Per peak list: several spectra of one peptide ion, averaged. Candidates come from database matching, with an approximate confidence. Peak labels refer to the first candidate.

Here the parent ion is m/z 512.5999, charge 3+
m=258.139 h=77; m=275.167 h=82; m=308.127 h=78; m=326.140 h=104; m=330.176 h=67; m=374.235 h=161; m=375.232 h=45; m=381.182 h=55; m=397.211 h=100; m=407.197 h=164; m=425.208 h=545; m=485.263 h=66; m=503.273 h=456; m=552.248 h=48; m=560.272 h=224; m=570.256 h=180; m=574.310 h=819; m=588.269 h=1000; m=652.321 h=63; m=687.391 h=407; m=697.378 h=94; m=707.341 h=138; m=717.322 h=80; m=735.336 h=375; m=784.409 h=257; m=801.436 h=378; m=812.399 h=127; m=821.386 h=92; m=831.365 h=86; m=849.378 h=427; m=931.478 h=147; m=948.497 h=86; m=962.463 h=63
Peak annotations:
mz,ion
275.167,y2 +QK
374.235,y3 +V
503.273,y4 +E
574.310,y5 +A
687.391,y6 +L
801.436,y7 +N
948.497,y8 +F
326.140,b3 +HST
425.208,b4 +V
588.269,b5 +Y
735.336,b6 +F
849.378,b7 +N
962.463,b8 +L
258.139,y2-NH3
485.263,y4-H2O
784.409,y7-NH3
931.478,y8-NH3
308.127,b3-H2O
407.197,b4-H2O
570.256,b5-H2O
717.322,b6-H2O
831.365,b7-H2O
397.211,a4
560.272,a5
707.341,a6
821.386,a7
375.232,y3+i
Candidates:
- HSTVYFNLAEVQK	99%
Mods: none | Formula: C70H106N18O21 | Calculated monoisotopic mass: 1534.7780 Da | Explained intensity: 94%

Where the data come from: The sample is from Zea mays. Fragmentation by CID.